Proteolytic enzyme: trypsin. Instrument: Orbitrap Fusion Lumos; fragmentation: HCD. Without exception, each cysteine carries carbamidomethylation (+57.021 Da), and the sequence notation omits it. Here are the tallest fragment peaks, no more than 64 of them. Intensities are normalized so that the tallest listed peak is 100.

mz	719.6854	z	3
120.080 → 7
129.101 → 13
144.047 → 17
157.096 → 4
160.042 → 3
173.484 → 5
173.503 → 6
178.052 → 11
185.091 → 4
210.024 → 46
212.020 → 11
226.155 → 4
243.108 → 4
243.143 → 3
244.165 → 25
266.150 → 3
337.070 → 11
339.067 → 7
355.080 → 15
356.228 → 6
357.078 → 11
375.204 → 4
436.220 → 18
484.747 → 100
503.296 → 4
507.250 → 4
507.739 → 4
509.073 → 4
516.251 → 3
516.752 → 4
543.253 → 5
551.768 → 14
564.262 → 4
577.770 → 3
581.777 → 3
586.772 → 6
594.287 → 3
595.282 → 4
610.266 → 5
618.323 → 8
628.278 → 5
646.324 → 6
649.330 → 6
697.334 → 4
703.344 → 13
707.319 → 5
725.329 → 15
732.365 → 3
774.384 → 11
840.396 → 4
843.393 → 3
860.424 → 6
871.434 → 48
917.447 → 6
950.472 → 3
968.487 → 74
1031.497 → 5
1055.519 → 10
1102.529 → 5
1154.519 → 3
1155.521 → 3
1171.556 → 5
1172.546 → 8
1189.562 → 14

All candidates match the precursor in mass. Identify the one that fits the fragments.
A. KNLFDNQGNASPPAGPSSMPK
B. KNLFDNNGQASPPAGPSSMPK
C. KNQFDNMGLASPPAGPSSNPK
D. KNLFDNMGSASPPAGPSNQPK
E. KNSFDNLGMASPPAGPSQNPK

It's A: KNLFDNQGNASPPAGPSSMPK. Counting the matched b and y ions gives 23 for A, 21 for B, 2 for C, 6 for D and 2 for E.

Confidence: 99%
What each peak is:
immonium F 120.080
y1-H2O 129.101
SP-CO internal 157.096
SP internal 185.091
y2-H2O 226.155
NQ internal 243.108
b2 243.143
y2 244.165
PPA internal 266.150
b3 356.228
y3 375.204
y9 2+ 436.220
y10 2+ 484.747
b4 503.296
b9-H2O 2+ 507.250
b9-NH3 2+ 507.739
b9 2+ 516.251
b9 2+ isotope 516.752
b10-NH3 2+ 543.253
b10 2+ 551.768
b11-NH3 2+ 586.772
b11 2+ 595.282
b5 618.323
y6 646.324
y7 703.344
b6 732.365
y8 774.384
b7-NH3 843.393
b7 860.424
y9 871.434
b8 917.447
y10-H2O 950.472
y10 968.487
b9 1031.497
y11 1055.519
b10 1102.529
b11-H2O 1171.556
b11-NH3 1172.546
b11 1189.562